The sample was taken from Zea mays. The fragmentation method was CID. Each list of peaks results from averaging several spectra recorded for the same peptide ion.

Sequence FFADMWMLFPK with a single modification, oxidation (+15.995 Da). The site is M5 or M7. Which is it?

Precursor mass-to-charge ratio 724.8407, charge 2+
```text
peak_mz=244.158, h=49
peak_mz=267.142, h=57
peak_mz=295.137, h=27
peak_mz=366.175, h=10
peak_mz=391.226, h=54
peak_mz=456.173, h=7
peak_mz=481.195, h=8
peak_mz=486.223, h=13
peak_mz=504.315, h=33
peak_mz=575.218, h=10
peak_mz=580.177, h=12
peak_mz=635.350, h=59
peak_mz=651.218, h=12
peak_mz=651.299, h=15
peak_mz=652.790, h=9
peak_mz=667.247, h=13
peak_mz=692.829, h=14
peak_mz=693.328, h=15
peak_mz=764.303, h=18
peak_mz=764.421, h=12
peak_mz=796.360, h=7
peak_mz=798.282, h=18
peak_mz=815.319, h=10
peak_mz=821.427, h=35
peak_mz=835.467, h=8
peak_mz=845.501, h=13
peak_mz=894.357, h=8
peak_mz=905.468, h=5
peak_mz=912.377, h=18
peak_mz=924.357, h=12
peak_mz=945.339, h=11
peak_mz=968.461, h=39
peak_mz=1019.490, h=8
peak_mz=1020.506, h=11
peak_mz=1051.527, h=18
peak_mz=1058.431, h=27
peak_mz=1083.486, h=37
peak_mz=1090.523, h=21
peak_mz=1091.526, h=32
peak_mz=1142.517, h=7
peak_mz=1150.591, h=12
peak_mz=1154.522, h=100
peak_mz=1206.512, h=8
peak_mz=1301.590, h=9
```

The modification must be on M5, not on M7, to fit y5 at 635.350 and y6 at 821.427. The peptide is FFADM[+15.9949]WMLFPK, with the modification on M5.

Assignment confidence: almost certain
Assignments:
244.158 → y2
391.226 → y3
504.315 → y4
635.350 → y5
821.427 → y6
968.461 → y7
1083.486 → y8
1154.522 → y9
1301.590 → y10
651.299 → y10²⁺
295.137 → b2
366.175 → b3
481.195 → b4
945.339 → b7
1058.431 → b8
1019.490 → y8-CH4SO
1090.523 → y9-CH4SO
267.142 → a2
692.829 → precursor-CH4SO²⁺
580.177 → DM[+15.9949]WM internal
693.328 → precursor-CH4SO²⁺+i